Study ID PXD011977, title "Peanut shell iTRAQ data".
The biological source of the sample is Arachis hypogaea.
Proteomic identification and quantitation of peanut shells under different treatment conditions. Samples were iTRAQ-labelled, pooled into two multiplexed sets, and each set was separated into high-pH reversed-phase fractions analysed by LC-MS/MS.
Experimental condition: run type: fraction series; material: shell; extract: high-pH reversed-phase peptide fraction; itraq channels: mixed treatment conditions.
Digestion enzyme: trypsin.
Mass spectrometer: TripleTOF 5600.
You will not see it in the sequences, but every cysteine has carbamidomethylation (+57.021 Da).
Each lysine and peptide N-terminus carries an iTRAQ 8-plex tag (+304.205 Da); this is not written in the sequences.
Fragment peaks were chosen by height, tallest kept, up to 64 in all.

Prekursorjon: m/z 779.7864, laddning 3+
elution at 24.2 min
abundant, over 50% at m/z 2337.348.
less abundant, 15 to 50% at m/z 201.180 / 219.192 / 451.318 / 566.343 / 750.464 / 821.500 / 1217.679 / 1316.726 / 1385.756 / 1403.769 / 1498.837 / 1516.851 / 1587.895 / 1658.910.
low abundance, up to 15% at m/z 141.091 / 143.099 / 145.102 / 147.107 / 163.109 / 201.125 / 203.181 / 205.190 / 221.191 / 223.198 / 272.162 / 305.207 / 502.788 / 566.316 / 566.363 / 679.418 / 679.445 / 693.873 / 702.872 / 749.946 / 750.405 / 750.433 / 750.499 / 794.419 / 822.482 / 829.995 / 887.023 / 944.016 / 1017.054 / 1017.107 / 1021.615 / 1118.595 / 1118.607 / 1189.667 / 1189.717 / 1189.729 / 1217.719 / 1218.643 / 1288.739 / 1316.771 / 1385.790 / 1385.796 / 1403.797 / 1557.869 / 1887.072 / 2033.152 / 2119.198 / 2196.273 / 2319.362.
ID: TVVRDEGGVVSLAALDK
How sure: 99%
Other possibilities: none found
Elemental formula: C88[13C]14H177N27[15N]2O32; Matched intensity: 66%; Bond coverage: 10 of 16; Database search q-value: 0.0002; Order not fixed by the main ion series: T1-E6
Ion assignments:
201.125,internal SL
451.318,y1
502.788,b6 2+
566.343,y2
679.418,y3
693.873,b11-NH3 2+
750.433,b12-NH3 2+
750.464,y4
821.500,y5
944.016,b16 2+
1021.615,y7
1118.607,b8
1217.679,b9
1316.726,b10
1316.771,y11-NH3
1385.756,b11-H2O
1403.769,b11
1498.837,b12-H2O
1516.851,b12
1587.895,b13
1658.910,b14
1887.072,b16
2337.348,p